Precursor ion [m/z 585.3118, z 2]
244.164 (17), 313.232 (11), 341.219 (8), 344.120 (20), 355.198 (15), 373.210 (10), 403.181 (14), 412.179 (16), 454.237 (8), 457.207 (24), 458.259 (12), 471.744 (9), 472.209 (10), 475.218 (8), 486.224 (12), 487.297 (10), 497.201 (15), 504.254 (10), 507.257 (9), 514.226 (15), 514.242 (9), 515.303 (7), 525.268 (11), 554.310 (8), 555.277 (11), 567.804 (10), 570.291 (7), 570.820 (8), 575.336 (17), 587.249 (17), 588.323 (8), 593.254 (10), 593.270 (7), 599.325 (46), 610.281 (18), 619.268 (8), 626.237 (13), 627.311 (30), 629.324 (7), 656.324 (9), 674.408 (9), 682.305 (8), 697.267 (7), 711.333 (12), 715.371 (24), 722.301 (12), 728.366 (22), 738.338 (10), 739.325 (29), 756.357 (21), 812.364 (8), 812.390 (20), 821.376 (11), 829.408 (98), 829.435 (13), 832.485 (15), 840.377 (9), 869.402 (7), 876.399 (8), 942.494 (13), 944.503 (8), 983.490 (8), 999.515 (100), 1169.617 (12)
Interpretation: GIGLNDNLEPK (near certain, 99%)
Modified residues: none; Elemental formula: C50H84N14O18; Bonds covered: 7 of 10; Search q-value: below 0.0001; Organism: Schizosaccharomyces pombe; Order taken from the database: G1-I2, N7-L8, P10-K11
Annotated peaks: [(244.164, "y2"), (341.219, "b4"), (344.120, "int. NDN"), (355.198, "y3-H2O"), (373.210, "y3"), (457.207, "int. LNDN"), (471.744, "y8^2"), (472.209, "int. DNLE"), (570.291, "b6"), (715.371, "y6"), (812.390, "y7-NH3"), (829.408, "y7"), (942.494, "y8"), (999.515, "y9"), (1169.617, "p")]

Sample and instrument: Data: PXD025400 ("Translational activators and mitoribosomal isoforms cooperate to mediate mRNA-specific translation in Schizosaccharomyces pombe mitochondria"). Species: Schizosaccharomyces pombe 927. The proteins were cleaved with trypsin. MS instrument: timsTOF Pro.